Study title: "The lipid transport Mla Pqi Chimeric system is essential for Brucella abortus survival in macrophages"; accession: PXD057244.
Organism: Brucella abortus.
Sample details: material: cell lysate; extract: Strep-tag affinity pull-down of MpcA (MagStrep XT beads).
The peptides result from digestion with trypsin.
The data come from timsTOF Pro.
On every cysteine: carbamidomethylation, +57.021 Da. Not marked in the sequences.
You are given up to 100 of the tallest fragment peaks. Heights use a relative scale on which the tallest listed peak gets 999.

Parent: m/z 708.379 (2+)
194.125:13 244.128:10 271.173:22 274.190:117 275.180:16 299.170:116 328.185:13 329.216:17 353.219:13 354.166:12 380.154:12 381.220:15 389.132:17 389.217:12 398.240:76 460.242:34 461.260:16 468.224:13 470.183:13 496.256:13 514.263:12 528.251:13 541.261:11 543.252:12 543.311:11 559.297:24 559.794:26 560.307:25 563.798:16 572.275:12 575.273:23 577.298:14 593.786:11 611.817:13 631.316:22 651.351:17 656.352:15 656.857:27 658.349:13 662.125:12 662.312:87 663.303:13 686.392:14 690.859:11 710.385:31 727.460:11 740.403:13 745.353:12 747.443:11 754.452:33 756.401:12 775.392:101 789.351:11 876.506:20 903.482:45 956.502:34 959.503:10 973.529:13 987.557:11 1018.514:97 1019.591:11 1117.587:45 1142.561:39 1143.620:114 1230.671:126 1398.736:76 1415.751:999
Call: NAIVDKISDADVR
Probability correct: 99%
Not ruled out: none close
Modified residues: none | Chemical formula: C59H102N18O22 | Backbone bonds with an ion: 11 of 12 | Source protein: Parvulin-like PPIase (BruAb1_1919, Q57AV6) | Location: 144-156 | Species: Brucella abortus | Order taken from the database: V12-R13
Annotated peaks: a(3) = 271.173, y(2) = 274.190, b(3) = 299.170, internal IVD = 328.185, internal KIS = 329.216, b(4)-NH3 = 381.220, internal SDAD = 389.132, y(3) = 389.217, b(4) = 398.240, y(10)^2+ = 559.297, y(10)^2+ 13C = 559.794, y(5) = 575.273, y(12)^2+ = 651.351, y(6) = 662.312, b(7) = 754.452, y(7) = 775.392, y(8) = 903.482, b(9) = 956.502, y(9) = 1018.514, y(10) = 1117.587, b(11) = 1142.561, y(11) = 1230.671, parent = 1415.751